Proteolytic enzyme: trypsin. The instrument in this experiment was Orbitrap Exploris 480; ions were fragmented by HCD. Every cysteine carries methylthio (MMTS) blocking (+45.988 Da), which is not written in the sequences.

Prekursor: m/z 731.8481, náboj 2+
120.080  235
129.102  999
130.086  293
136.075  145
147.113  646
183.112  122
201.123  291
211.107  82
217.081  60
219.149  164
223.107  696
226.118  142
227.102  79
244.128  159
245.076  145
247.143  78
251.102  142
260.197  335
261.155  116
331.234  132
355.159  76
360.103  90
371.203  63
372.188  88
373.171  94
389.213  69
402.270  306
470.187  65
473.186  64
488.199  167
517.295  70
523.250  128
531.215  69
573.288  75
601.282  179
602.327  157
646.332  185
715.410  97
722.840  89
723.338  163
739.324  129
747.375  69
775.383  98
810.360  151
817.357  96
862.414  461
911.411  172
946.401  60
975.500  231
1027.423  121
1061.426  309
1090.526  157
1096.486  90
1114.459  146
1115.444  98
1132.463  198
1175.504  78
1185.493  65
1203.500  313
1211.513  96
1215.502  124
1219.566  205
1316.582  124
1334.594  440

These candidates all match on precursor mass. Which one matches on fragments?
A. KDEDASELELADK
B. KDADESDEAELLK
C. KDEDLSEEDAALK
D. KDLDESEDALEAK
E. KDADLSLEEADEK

C, i.e. KDEDLSEEDAALK. Count of matched b and y ions: 10 for A, 7 for B, 22 for C, 10 for D and 5 for E.

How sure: very strong, 99%
Peaks accounted for: 129.10 (y1-18) | 130.09 (y1-17) | 147.11 (y1) | 183.11 (internal LS-18) | 201.12 (internal LS) | 217.08 (internal SE) | 226.12 (b2-18) | 227.10 (b2-17) | 244.13 (b2) | 245.08 (internal DE) | 260.20 (y2) | 331.23 (y3) | 355.16 (b3-18) | 360.10 (internal DED) | 373.17 (b3) | 402.27 (y4) | 470.19 (b4-18) | 473.19 (internal DEDL) | 488.20 (b4) | 517.30 (y5) | 531.22 (b9^2+) | 573.29 (a5) | 601.28 (b5) | 722.84 (prec-18^2+) | 723.34 (prec-17^2+) | 775.38 (y7) | 817.36 (b7) | 862.41 (y8) | 946.40 (b8) | 975.50 (y9) | 1061.43 (b9) | 1090.53 (y10) | 1114.46 (b10-18) | 1115.44 (b10-17) | 1132.46 (b10) | 1175.50 (a11) | 1185.49 (b11-18) | 1203.50 (b11) | 1219.57 (y11) | 1316.58 (b12) | 1334.59 (y12)